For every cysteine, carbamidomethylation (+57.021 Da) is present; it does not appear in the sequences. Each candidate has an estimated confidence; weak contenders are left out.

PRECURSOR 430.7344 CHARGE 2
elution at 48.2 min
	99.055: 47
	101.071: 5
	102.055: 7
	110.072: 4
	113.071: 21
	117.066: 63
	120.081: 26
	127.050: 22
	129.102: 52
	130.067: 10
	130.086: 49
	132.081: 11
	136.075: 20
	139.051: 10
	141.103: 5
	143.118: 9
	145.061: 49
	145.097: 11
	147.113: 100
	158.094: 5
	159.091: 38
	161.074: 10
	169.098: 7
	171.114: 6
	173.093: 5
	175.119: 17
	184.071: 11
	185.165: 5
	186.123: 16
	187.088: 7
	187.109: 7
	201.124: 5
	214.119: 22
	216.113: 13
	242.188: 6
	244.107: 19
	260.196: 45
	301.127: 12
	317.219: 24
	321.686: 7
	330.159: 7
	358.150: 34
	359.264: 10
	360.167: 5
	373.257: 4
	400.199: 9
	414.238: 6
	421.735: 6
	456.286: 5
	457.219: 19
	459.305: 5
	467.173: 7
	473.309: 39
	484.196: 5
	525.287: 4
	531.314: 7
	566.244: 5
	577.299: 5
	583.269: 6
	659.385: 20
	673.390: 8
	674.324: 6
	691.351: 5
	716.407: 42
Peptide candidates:
1. GSGWNVIK	0.99
Formula: C39H61N11O11
Precursor mass error: -1.1 ppm
Intensity explained: 66%
Bonds covered: 6 of 7
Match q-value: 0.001
Protein match: Pyruvate dehydrogenase E1 component (aceE, Q1LP44)
Location: 291-298
Observed mass: 859.454 Da
Stretches of unproven order: G1-S2
Peak annotations: 147.113: y1 | 260.196: y2 | 359.264: y3 | 473.309: y4 | 659.385: y5 | 716.407: y6 | 145.061: b2 | 129.102: y1-H2O | 130.086: y1-NH3 | 242.188: y2-H2O | 456.286: y4-NH3 | 321.686: y5-NH3^2 | 127.050: b2-H2O | 184.071: b3-H2O | 484.196: b5-H2O | 117.066: a2 | 186.123: int. NV-CO | 214.119: int. NV | 216.113: int. GW-CO | 244.107: int. GW | 301.127: int. WN | 358.150: int. GWN | 400.199: int. WNV | 457.219: int. GWNV | 159.091: immonium W

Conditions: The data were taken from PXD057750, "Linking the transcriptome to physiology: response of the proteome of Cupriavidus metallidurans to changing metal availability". organism=Cupriavidus metallidurans CH34. Conditions of this sample: medium: Tris-buffered mineral salt medium with sodium gluconate. Proteolysis was carried out with trypsin. Note that the data were acquired on Orbitrap Exploris 480 with HCD fragmentation.